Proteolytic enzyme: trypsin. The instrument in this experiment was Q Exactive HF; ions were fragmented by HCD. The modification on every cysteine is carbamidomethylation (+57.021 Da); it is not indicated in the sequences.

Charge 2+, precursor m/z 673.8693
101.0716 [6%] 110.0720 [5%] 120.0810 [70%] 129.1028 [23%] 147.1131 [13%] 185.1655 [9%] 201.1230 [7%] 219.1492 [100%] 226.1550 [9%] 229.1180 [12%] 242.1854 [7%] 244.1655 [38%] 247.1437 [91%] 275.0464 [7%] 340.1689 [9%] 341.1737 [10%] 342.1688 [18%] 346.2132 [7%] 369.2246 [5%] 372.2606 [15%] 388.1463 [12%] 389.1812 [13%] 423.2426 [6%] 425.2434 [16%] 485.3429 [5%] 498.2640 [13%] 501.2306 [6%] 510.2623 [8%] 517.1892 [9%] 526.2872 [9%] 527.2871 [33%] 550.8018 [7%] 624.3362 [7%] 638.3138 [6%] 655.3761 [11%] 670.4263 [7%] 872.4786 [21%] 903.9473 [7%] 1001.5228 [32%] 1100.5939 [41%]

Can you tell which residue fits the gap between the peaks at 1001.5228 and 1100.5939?
The gap is 99.0711, which matches valine (V), residue mass 99.0684.

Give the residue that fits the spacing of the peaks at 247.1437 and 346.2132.
Subtraction gives 99.0695, which matches the residue mass of valine (V) (99.0684).

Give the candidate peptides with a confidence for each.
VFVESDNALKPK (99%)

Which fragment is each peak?
147.1131 = y1 +K, 244.1655 = y2 +P, 372.2606 = y3 +K, 485.3429 = y4 +L, 670.4263 = y6 +NA, 872.4786 = y8 +SD, 1001.5228 = y9 +E, 1100.5939 = y10 +V, 550.8018 = y10(2+), 624.3362 = y11(2+) +F, 247.1437 = b2 +VF, 346.2132 = b3 +V, 129.1028 = y1-H2O, 226.1550 = y2-H2O, 219.1492 = a2, 201.1230 = int. VE-CO, 229.1180 = int. VE, 242.1854 = int. LK, 388.1463 = int. SDNA, 120.0810 = imm. F

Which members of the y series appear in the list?
y1, y2, y3, y4, y6, y8, y9, y10 and y11.

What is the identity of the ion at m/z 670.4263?
For m/z 670.4263, the assignment is y6: the last 6 residues (NALKPK), charge 1+.

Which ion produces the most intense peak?
The ion observed at m/z 219.1492 is a2. It represents the first 2 residues (VF), charge 1+, minus CO.

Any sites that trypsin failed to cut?
None.